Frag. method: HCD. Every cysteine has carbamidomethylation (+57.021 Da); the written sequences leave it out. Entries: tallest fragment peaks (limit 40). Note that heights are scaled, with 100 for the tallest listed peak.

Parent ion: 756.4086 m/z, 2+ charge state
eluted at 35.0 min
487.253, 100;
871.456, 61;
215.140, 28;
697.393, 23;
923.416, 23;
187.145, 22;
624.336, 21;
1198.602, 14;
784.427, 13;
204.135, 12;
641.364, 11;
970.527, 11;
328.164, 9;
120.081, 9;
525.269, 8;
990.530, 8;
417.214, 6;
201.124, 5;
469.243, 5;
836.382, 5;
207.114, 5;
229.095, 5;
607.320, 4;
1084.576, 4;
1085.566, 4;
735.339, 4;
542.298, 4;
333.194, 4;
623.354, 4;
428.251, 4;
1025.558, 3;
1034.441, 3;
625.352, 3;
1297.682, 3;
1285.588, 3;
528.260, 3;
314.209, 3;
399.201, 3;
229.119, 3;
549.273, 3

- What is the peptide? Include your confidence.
  TLVNNVSSPLPGEGK - 99%

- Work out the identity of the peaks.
  a2 (187.15); y2 (204.14); b2 (215.14); int NN (229.10); b3 (314.21); int VNN (328.16); b4 (428.25); y5-H2O (469.24); y5 (487.25); b5-NH3 (525.27); b5 (542.30); b6-H2O (623.35); b6-NH3 (624.34); b6 (641.36); y7 (697.39); y8 (784.43); y9 (871.46); y10 (970.53); b10 (1025.56); y11 (1084.58); y12 (1198.60); y13 (1297.68)